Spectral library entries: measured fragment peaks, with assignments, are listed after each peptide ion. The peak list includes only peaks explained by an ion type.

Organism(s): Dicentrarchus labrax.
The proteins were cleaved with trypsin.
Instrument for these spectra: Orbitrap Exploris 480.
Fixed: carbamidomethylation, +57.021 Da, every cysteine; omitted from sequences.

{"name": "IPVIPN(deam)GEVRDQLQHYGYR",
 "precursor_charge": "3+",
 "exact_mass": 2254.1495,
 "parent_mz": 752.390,
 "ms2": [[136.076,0.030,"immonium Y"],[169.133,0.148,"int. PV-CO"],[175.119,0.053,"y1"],[183.149,0.068,"a2"],[197.128,0.348,"int. PV"],[211.144,0.172,"b2"],[282.218,0.017,"a3"],[286.139,0.087,"int. GEV"],[310.212,0.392,"b3"],[357.176,0.026,"int. DQL"],[395.301,0.072,"a4"],[423.296,0.078,"b4"],[714.696,0.017,"y18^3"],[715.031,0.029,"y18^3 isotope"],[717.864,0.062,"y11^2"],[810.897,0.298,"y13^2"],[859.404,0.020,"y14-H2O^2"],[859.904,0.039,"y14-NH3^2"],[868.410,0.187,"y14^2"],[907.936,0.084,"y15-H2O^2"],[908.430,0.164,"y15-NH3^2"],[916.938,1.000,"y15^2"],[964.474,0.015,"y16-H2O^2"],[973.481,0.072,"y16^2"],[1023.016,0.124,"y17^2"],[1064.533,0.029,"y8"],[1071.543,0.066,"y18^2"]]}
Match probability: 0.99